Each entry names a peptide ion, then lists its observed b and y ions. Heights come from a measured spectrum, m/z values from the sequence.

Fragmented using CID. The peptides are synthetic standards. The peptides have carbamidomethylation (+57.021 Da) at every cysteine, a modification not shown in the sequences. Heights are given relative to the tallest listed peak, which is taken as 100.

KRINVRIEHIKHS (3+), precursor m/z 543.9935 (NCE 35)
186.106 1 y3++
243.109 10 y2
285.203 1 b2
306.203 1 b5++
311.177 1 y5++
371.204 2 y3
384.254 1 b6++
398.287 1 b3
432.240 1 y7++
484.288 1 y4
505.317 5 b8++
512.330 1 b4
573.846 4 b9++
611.399 1 b5
616.847 3 y10++
621.347 1 y5
630.388 9 b10++
673.389 1 y11++
694.436 100 b11++
762.965 2 b12++
767.500 1 b6
863.473 1 y7
1009.627 1 b8

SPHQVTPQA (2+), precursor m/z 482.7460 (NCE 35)
185.092 1 b2
218.114 2 y2
275.143 1 b5++
315.166 59 y3
322.151 1 b3
374.193 1 b7++
390.704 3 y7++
416.214 29 y4
438.222 100 b8++
450.210 2 b4
515.282 1 y5
549.278 22 b5
643.341 1 y6
650.326 59 b6
747.378 2 b7
780.400 1 y7
875.437 1 b8
877.453 1 y8

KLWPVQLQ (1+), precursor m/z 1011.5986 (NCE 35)
388.219 3 y3
428.266 3 b3
487.287 1 y4
525.318 1 b4
584.340 63 y5
624.387 19 b5
752.445 26 b6
770.420 50 y6
865.529 100 b7
883.504 9 y7

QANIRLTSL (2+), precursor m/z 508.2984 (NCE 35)
200.103 16 b2
219.134 99 y2
292.169 1 b5++
314.146 5 b3
320.182 26 y3
348.711 1 b6++
399.235 20 b7++
408.751 11 y7++
427.230 11 b4
433.266 47 y4
442.751 47 b8++
444.269 3 y8++
583.331 11 b5
589.367 100 y5
696.415 18 b6
702.451 20 y6
797.463 49 b7
816.494 48 y7
884.495 5 b8
887.531 6 y8

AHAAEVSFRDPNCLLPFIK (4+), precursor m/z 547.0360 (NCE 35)
176.092 1 b4++
204.136 1 y3++
209.103 9 b2
240.614 1 b5++
252.663 10 y4++
260.197 8 y2
280.140 4 b3
290.148 4 b6++
309.205 7 y5++
333.664 9 b7++
351.178 2 b4
362.177 1 b10+++
365.747 4 y6++
394.528 1 b11+++
407.198 3 b8++
407.265 3 y3
432.542 18 b12+++
445.762 20 y7++
458.252 1 y11+++
480.220 12 b5
485.249 4 b9++
485.886 100 b13+++
502.784 3 y8++
504.318 96 y4
507.275 9 y12+++
536.285 9 y13+++
569.308 3 y14+++
579.289 9 b6
591.289 4 b11++
593.626 2 b16+++
608.823 1 y10++
612.322 1 y15+++
617.402 81 y5
636.001 1 y16+++
642.649 1 b17+++
648.310 28 b12++
659.680 1 y17+++
666.321 3 b7
680.344 10 b18+++
686.874 5 y11++
705.367 1 y18+++
728.325 69 b13++
730.486 31 y6
760.408 14 y12++
784.867 44 b14++
803.924 13 y13++
813.389 1 b8
841.409 8 b15++
853.458 1 y14++
890.517 9 y7
953.498 1 y16++
963.470 1 b17++
969.490 1 b9
1004.560 1 y8
1084.517 1 b10

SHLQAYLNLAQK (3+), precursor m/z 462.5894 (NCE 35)
138.089 1 y2++
147.113 5 y1
169.595 1 b3++
225.098 2 b2
230.150 1 y4++
233.624 1 b4++
269.143 4 b5++
275.171 7 y2
287.171 9 y5++
338.182 2 b3
343.713 24 y6++
346.208 41 y3
350.674 48 b6++
407.216 100 b7++
425.245 15 y7++
464.238 1 b8++
466.241 3 b4
520.780 43 b9++
537.278 39 b5
556.298 38 b10++
573.336 85 y5
581.335 1 y10++
620.328 48 b11++
686.420 57 y6
700.341 39 b6
813.425 8 b7
849.483 3 y7
920.520 1 y8
927.468 7 b8
1040.552 1 b9
1111.589 1 b10

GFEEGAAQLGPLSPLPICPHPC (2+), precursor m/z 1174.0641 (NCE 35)
334.140 1 b3
413.160 4 y3
463.182 1 b4
510.213 7 y4
520.204 1 b5
591.241 2 b6
662.278 7 b7
670.244 17 y5
694.347 1 y12++
779.399 1 y14++
783.328 1 y6
790.337 6 b8
843.429 3 y15++
878.947 2 y16++
880.380 100 y7
903.421 35 b9
914.466 2 y17++
942.977 10 y18++
960.442 21 b10
993.464 3 y8
1036.517 4 b20++
1057.495 1 b11
1072.019 4 y20++
1085.043 1 b21++
1090.517 70 y9
1145.553 1 y21++
1177.549 3 y10
1257.611 29 b13
1290.633 2 y11
1354.664 2 b14
1387.686 54 y12
1444.708 92 y13
1467.748 51 b15
1557.792 32 y14
1564.801 1 b16
1677.885 24 b17
1685.850 10 y15
1756.887 6 y16
1827.924 1 y17
1837.915 8 b18
1884.946 1 y18

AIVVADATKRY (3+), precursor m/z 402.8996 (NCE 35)
182.081 1 y1
185.128 8 b2
233.642 1 y3++
284.166 2 y4++
284.197 2 b3
319.685 1 y5++
338.182 1 y2
377.198 1 y6++
383.265 1 b4
412.717 2 y7++
454.302 1 b5
462.251 10 y8++
466.277 1 y3
511.785 100 y9++
567.325 1 y4
568.327 1 y10++
569.329 1 b6
638.362 1 y5
640.366 1 b7
753.389 1 y6
824.426 1 y7
923.495 1 y8

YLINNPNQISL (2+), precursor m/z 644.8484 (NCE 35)
219.134 34 y2
277.155 18 b2
332.218 10 y3
390.239 12 b3
460.277 9 y4
504.282 12 b4
574.320 4 y5
618.325 64 b5
671.372 63 y6
715.377 3 b6
785.415 16 y7
829.420 31 b7
899.458 37 y8
957.479 25 b8
1070.563 100 b9
1157.595 8 b10

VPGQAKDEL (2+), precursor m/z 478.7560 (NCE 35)
197.128 3 b2
254.150 1 b3
261.145 1 y2
288.155 1 y5++
291.174 1 b6++
348.687 1 b7++
352.185 1 y6++
376.171 1 y3
380.695 1 y7++
382.208 2 b4
413.209 6 b8++
429.222 100 y8++
453.246 2 b5
504.266 2 y4
575.304 5 y5
581.341 1 b6
696.367 1 b7
703.362 1 y6
760.384 12 y7
825.410 2 b8
857.436 5 y8

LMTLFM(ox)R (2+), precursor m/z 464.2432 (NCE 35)
175.119 2 y1
245.132 25 b2
291.657 1 y4++
322.154 3 y2
342.181 4 y5++
346.180 8 b3
407.701 3 y6++
459.264 1 b4
469.223 5 y3
582.307 12 y4
606.332 1 b5
683.354 100 y5
753.367 1 b6
814.395 3 y6

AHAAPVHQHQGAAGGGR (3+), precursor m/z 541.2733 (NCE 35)
209.103 18 b2
209.114 18 y5++
280.140 21 b3
337.172 1 y8++
342.682 2 b7++
346.183 5 y4
351.178 5 b4
405.702 3 y9++
406.712 6 b8++
417.220 7 y5
475.241 6 b9++
545.279 3 y7
587.795 2 y12++
603.300 3 b12++
636.321 28 y13++
638.818 4 b13++
671.840 24 y14++
684.358 5 b7
695.840 1 b15++
707.358 100 y15++
810.397 8 y9
812.416 3 b8
938.455 3 y10
949.475 2 b9
1075.514 1 y11

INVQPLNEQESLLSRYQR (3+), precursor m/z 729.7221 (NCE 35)
228.134 4 b2
303.178 1 y2
327.203 4 b3
355.191 1 y5++
411.733 1 y6++
455.261 4 b4
466.241 1 y3
468.275 1 y7++
552.314 1 b5
576.312 1 y9++
622.342 1 y4
640.341 1 y10++
665.398 1 b6
704.863 2 y11++
709.374 1 y5
761.884 3 y12++
779.441 1 b7
818.426 2 y13++
822.458 1 y6
861.463 1 b15++
866.952 100 y14++
908.484 1 b8
930.982 26 y15++
935.542 1 y7
942.994 1 b16++
980.516 29 y16++
1007.024 1 b17++
1022.574 1 y8
1036.542 1 b9
1037.537 3 y17++
1151.617 1 y9
1165.585 1 b10
1252.617 1 b11
1408.718 1 y11
1522.761 1 y12
1565.817 1 b14